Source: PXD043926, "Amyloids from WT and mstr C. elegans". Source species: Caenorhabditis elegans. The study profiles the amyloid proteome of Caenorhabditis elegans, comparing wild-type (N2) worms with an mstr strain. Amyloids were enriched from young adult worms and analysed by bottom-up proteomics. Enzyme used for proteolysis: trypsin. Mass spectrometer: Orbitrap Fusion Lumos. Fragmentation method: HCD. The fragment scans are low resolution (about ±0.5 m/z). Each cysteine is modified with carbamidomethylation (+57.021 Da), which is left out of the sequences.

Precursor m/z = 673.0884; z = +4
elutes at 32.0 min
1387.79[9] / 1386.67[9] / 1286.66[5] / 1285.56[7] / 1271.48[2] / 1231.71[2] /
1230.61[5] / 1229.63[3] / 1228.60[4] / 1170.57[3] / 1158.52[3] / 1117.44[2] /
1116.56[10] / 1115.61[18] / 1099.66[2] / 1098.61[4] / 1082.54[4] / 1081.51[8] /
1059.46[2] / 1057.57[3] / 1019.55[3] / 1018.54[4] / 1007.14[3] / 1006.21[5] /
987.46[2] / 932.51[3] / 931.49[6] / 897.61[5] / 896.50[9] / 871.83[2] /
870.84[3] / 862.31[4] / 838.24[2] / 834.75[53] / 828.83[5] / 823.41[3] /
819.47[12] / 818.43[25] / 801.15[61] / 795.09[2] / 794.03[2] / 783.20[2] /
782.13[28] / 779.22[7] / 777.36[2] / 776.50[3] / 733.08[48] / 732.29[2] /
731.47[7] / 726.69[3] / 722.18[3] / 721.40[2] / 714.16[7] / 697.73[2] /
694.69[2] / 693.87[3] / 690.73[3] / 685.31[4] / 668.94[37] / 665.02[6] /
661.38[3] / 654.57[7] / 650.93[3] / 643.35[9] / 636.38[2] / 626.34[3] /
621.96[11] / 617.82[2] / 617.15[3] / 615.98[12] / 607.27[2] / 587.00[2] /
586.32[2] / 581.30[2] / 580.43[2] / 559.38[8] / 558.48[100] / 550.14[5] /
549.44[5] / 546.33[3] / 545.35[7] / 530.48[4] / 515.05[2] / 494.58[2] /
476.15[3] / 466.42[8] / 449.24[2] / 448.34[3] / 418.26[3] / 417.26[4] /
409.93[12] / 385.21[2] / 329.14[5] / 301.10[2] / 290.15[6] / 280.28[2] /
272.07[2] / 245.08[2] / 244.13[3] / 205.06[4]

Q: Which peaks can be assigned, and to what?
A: 290.15 (b3), 329.14 (b4-H2O), 409.93 (y6(2+)), 417.26 (y3), 545.35 (y4), 546.33 (y4+i), 558.48 (y9(2+)), 615.98 (y10(2+) or b11-NH3(2+)), 661.38 (b7-H2O), 668.94 (precursor-H2O(4+)), 731.47 (y5), 732.29 (y5+i), 733.08 (y18(3+)), 776.50 (b8), 782.13 (y19(3+)), 801.15 (y20(3+)), 818.43 (y6), 819.47 (y6+i), 834.75 (y21(3+)), 931.49 (y7), 1006.21 (y16(2+)), 1018.54 (y8), 1019.55 (y8+i), 1115.61 (y9), 1116.56 (y9+i), 1230.61 (y10), 1231.71 (y10+i)

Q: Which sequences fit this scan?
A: GMTGFGQPRWEVLDPSISWQNRK - very high, 99%

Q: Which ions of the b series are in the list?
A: b3 and b8.

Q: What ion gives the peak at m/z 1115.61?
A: Peak m/z 1115.61 -> y9: the last 9 residues (PSISWQNRK), charge 1+.